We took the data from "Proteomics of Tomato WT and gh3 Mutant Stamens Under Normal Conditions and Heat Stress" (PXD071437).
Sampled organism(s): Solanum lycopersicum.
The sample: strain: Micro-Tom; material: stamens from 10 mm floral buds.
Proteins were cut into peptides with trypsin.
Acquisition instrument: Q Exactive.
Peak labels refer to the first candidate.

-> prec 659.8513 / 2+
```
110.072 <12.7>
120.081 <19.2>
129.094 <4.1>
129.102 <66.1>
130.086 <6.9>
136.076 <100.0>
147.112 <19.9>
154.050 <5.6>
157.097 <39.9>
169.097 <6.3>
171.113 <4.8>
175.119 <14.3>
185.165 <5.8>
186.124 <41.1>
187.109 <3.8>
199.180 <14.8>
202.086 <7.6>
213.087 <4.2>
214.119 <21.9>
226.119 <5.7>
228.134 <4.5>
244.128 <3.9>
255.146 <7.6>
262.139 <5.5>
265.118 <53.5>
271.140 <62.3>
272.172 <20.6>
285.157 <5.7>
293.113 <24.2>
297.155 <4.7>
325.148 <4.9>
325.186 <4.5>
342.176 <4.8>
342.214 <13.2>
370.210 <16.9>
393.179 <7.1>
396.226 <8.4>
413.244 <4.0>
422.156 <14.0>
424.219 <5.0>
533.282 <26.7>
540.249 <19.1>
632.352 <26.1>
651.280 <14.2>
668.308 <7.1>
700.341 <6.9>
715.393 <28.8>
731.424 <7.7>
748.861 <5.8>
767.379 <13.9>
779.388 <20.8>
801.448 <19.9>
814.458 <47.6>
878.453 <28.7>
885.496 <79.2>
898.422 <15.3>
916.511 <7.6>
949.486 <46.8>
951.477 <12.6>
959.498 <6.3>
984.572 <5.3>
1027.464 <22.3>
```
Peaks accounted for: Imm-F at 120.081, a2 at 129.102, b2 at 157.097, y1 at 175.119, internal VGG at 214.119, y2-NH3 at 255.146, b3 at 271.140, y2 at 272.172, internal NVA at 285.157, a4 at 342.214, b4 at 370.210, b5-NH3 at 424.219, y5 at 533.282, y6 at 632.352, y7-CH4SO at 715.393, y7 at 779.388, y8-CH4SO at 814.458, y8 at 878.453, y9-CH4SO at 885.496, y9 at 949.486
Best match: GVNVAVM[+15.9949]VGGFPR
Match probability: 0.99
Lower-ranked matches: nothing close
Formula: C58H95N17O16S | Theoretical neutral mass: 1317.6863 Da | Bonds covered: 9 of 12 | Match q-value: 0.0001
Likely interfering peptide: YEEMVQFMDK, charge 2, m/z 660.28; its peaks: y1 at 147.112, y2 at 262.139, b2 at 293.113, y3 at 393.179, b3 at 422.156, y4 at 540.249, y5 at 668.308, y6 at 767.379, y7 at 898.422, y8 at 1027.464